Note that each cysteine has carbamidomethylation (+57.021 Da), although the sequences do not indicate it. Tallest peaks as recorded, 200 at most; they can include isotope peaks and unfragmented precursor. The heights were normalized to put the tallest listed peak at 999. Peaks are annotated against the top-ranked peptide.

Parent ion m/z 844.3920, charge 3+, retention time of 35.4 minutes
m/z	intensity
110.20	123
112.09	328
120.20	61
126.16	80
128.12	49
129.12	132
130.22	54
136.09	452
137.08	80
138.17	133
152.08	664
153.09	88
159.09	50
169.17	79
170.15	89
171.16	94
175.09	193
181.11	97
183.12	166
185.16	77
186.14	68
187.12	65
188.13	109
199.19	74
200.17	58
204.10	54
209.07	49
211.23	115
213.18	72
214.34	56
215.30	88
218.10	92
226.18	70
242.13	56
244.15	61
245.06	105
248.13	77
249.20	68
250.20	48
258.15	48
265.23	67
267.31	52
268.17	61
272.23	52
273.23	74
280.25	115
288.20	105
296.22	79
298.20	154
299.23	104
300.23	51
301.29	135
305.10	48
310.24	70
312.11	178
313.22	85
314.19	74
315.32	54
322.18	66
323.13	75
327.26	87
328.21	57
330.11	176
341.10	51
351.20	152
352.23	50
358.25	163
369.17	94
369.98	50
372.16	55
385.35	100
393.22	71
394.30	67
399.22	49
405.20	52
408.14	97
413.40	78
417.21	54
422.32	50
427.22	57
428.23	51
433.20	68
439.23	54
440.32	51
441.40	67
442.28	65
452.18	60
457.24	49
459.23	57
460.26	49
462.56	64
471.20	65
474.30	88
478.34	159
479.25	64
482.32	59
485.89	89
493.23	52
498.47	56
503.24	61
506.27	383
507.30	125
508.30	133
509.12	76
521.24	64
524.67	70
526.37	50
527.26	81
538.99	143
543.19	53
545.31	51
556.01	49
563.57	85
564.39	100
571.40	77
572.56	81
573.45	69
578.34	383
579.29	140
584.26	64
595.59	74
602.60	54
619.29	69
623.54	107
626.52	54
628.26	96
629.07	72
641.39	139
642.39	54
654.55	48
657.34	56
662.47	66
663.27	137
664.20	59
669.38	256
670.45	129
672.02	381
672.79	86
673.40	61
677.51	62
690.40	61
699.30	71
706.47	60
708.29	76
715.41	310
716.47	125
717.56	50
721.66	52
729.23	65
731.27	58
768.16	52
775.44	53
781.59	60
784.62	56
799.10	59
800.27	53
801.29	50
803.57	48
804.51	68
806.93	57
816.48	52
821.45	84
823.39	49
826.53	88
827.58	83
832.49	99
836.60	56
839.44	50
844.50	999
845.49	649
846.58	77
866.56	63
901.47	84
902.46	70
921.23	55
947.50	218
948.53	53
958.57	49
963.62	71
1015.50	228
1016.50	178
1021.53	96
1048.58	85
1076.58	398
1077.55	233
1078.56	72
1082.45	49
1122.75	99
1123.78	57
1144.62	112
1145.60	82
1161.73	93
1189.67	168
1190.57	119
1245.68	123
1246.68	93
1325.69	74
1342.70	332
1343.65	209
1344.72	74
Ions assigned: 110.20: imm(H) | 112.09: a(1) | 120.20: imm(F) | 136.09: imm(Y) | 175.09: y(1) | 211.23: b(2) | 280.25: b(3)-H2O | 298.20: b(3) | 322.18: y(2) | 351.20: b(4)-H2O | 352.23: b(4)-H2O iso1 | 369.17: b(4) | 393.22: y(3) | 506.27: b(5) | 507.30: b(5) iso1 | 521.24: y(4) | 578.34: y(5) | 579.29: y(5) iso1 | 623.54: y(11)++ | 669.38: b(6) | 670.45: b(6) iso1 | 672.02: y(12)++ | 715.41: y(6) | 716.47: y(6) iso1 | 832.49: b(7) | 947.50: b(8) | 948.53: b(8) iso1 | 958.57: y(8) | 1015.50: y(9) | 1016.50: y(9) iso1 | 1076.58: b(9) | 1077.55: b(9) iso1 | 1144.62: y(10) | 1145.60: y(10) iso1 | 1189.67: b(10) | 1190.57: b(10) iso1 | 1245.68: y(11) | 1246.68: y(11) iso1 | 1342.70: y(12) | 1343.65: y(12) iso1
Leading candidate: [+26.0157]-LASAHYYDELPTEGNEHGQAFR
How sure: 0.85
Runners-up: another sequence or form (prob. 0.15)
PTMs: an acetaldehyde adduct on the N-terminus; Precursor mass error: +1.1 ppm; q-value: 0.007; Taxon: Escherichia coli; Measured neutral mass: 2530.154 Da; Residues whose order the peaks leave open: L1-A2, N15-E16

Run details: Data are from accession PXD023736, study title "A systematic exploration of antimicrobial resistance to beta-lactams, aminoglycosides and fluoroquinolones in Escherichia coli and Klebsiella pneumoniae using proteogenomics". The sample originates from Escherichia coli. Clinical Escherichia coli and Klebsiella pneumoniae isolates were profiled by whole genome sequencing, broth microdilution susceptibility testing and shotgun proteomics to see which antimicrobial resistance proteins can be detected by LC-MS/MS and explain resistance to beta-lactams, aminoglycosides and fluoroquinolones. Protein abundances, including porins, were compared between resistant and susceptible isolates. Experimental condition: material: cell pellet; medium: Mueller-Hinton II broth; time: overnight culture. The peptides result from digestion with trypsin. Spectra were recorded on Orbitrap Fusion Lumos using HCD fragmentation. MS2 resolution: low (0.5 m/z tolerance).